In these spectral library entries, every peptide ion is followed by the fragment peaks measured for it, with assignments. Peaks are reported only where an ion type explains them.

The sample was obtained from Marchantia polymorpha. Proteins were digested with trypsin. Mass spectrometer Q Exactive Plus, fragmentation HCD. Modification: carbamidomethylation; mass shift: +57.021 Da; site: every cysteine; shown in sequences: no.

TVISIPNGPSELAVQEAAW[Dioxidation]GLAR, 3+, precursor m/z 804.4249
101.071: 84 [immonium Q], 173.128: 519 [a(2)], 175.119: 247 [y(1)], 201.123: 895 [b(2)], 212.103: 101 [internal PN],
228.134: 129 [internal VQ], 246.156: 257 [y(2)], 258.108: 102 [internal QE], 269.123: 66 [internal PNG], 296.196: 140 [b(3)-H2O],
314.207: 217 [b(3)], 359.240: 70 [y(3)], 383.228: 1000 [b(4)-H2O], 401.239: 277 [b(4)], 416.261: 361 [y(4)],
496.312: 410 [b(5)-H2O], 508.251: 156 [y(9)-H2O^2], 514.321: 99 [b(5)], 582.249: 145 [internal PNGPSE], 617.304: 85 [y(5)-NH3],
634.331: 234 [y(5)], 705.367: 391 [y(6)], 776.404: 522 [y(7)], 905.447: 607 [y(8)], 940.466: 106 [y(18)-H2O^2],
940.965: 136 [y(18)-NH3^2], 941.470: 278 [y(18)-NH3^2+i], 949.472: 590 [y(18)^2], 1015.501: 69 [y(9)-H2O], 1016.481: 124 [y(9)-NH3],
1033.505: 643 [y(9)], 1077.551: 56 [b(11)-H2O], 1095.563: 107 [b(11)], 1132.575: 288 [y(10)], 1203.610: 230 [y(11)],
1316.696: 76 [y(12)]
Probability: 0.90